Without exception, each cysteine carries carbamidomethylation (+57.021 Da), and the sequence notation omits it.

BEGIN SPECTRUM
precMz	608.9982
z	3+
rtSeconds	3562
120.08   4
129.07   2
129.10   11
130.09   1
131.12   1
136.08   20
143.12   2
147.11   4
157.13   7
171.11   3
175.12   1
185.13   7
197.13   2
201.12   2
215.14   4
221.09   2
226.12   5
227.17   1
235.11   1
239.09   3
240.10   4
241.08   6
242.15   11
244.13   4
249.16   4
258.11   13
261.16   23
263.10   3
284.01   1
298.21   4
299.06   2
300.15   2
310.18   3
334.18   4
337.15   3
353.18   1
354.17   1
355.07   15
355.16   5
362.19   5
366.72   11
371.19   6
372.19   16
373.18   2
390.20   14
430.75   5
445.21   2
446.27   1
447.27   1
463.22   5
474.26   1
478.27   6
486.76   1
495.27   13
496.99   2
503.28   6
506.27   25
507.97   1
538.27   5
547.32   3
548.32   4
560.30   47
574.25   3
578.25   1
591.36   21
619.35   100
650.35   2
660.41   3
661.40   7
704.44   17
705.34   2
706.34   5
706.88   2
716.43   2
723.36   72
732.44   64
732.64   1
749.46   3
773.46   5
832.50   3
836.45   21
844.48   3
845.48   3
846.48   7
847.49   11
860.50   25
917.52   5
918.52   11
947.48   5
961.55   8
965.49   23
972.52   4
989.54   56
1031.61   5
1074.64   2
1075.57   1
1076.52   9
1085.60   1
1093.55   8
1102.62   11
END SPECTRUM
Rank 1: RVSYLLQEIYGIENK
Estimated confidence: 99%
Next best: -
Theoretical neutral mass: 1823.9781 Da
Mass error: -2.9 ppm
Intensity explained: 81%
Cleavages seen: 11 of 14
Protein's organism: Homo sapiens
Measured neutral mass: 1823.973 Da
Residues the ladder does not order: R1-Y4
Peaks accounted for:
  120.08 b2-NH3²⁺
  129.10 y1-H2O
  130.09 y1-NH3
  136.08 Y immonium
  143.12 GI-CO internal
  147.11 y1
  171.11 GI internal
  221.09 YG internal
  227.17 LL internal
  240.10 QE-H2O internal
  242.15 LQ internal
  244.13 y2-NH3
  258.11 QE internal
  261.16 y2
  300.15 GIE internal
  310.18 b5²⁺
  334.18 IYG internal
  353.18 y6-H2O²⁺
  362.19 y6²⁺
  366.72 b6²⁺
  371.19 LQE internal
  372.19 y3-H2O
  390.20 y3
  430.75 b7²⁺
  463.22 EIYG internal
  478.27 a4
  486.76 b8-NH3²⁺
  495.27 b8²⁺
  503.28 y4
  506.27 b4
  538.27 y9-H2O²⁺
  560.30 y5
  591.36 a5
  619.35 b5
  704.44 a6
  706.34 y6-NH3
  723.36 y6
  732.44 b6
  832.50 a7
  836.45 y7
  860.50 b7
  947.48 y8-H2O
  961.55 a8
  965.49 y8
  972.52 b8-NH3
  989.54 b8
  1076.52 y9-NH3
  1085.60 b9-NH3
  1093.55 y9
  1102.62 b9

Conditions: Sample organism: Homo sapiens. These are HCD spectra.